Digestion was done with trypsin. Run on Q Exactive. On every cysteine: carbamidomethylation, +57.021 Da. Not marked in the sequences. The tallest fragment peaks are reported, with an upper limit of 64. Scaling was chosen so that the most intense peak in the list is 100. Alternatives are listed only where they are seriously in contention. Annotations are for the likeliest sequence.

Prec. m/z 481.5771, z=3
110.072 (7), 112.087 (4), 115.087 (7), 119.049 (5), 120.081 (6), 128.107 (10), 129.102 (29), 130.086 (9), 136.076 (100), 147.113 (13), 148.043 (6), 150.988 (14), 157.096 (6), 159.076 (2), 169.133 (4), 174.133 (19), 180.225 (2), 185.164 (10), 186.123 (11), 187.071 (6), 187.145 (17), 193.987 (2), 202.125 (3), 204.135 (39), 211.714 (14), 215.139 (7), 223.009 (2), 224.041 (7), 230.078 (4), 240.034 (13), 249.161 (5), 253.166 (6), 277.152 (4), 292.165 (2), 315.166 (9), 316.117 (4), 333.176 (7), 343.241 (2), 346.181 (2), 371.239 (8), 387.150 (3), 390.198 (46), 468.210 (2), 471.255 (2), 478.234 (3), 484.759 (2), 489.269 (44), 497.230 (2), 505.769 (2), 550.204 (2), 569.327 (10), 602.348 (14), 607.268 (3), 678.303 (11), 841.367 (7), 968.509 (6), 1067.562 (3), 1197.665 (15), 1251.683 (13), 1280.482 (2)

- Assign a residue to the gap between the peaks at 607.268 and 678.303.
  Observed difference: 71.035. Matching residue: alanine (A). Residue mass: 71.037.

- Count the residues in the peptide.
  It has 13 residues.

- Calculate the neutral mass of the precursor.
  Neutral mass: 1441.709 Da; formula: (m/z − 1.00728) × 3.

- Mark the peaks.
  147.113 is y1; 204.135 is y2; 333.176 is y3; 390.198 is y4; 489.269 is y5; 602.348 is y6; 292.165 is b2; 478.234 is b4; 607.268 is b5; 678.303 is b6; 841.367 is b7; 129.102 is y1-H2O; 130.086 is y1-NH3; 186.123 is y2-H2O; 315.166 is y3-H2O; 471.255 is y5-H2O; 346.181 is b3-NH3; 157.096 is internal VG; 159.076 is internal AD-CO; 187.071 is internal AD; 249.161 is internal YL-CO; 277.152 is internal YL; 387.150 is internal ADEA; 136.076 is immonium Y

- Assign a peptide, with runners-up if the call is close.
  YKADEAYLVGEGK
Estimated confidence: 99%

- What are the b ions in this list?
  b2, b4, b5, b6 and b7.

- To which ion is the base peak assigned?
  The signal at m/z 136.076 is annotated immonium Y: the immonium ion of tyrosine.

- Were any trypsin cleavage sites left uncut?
  1 in total, after K2.

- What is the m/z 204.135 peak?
  The m/z 204.135 peak is y2, meaning the last 2 residues (GK), charge 1+.